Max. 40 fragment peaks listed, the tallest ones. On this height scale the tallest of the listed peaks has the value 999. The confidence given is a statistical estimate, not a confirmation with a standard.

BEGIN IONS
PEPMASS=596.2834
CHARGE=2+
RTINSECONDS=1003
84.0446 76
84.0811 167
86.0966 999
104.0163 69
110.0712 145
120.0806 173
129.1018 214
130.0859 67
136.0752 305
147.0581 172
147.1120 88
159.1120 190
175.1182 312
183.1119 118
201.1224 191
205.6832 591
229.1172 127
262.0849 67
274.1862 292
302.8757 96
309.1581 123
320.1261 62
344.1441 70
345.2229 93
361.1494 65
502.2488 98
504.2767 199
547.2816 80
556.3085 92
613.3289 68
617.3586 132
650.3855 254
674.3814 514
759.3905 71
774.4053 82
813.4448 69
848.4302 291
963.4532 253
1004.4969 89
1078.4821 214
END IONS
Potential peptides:
* LDDC[+71.0371]GLTEVR: high, 90%
Calculated mass: 1190.5601 Da; Matched intensity: 50%; Protein's organism: Mus musculus; Order not fixed by the main ion series: T7-E8
Peak assignments:
mz,ion
175.1182,y1
274.1862,y2
504.2767,y4
617.3586,y5
674.3814,y6
848.4302,y7
963.4532,y8
1078.4821,y9
229.1172,b2
344.1441,b3
201.1224,a2
84.0446,E-H2O immonium
86.0966,L/I immonium

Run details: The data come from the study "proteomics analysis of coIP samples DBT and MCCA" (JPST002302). The biological material was derived from Mus musculus. Experimental condition: treatment: anti-MCCA antibody pull-down. The proteins underwent trypsin digestion. Acquired on Q Exactive with HCD.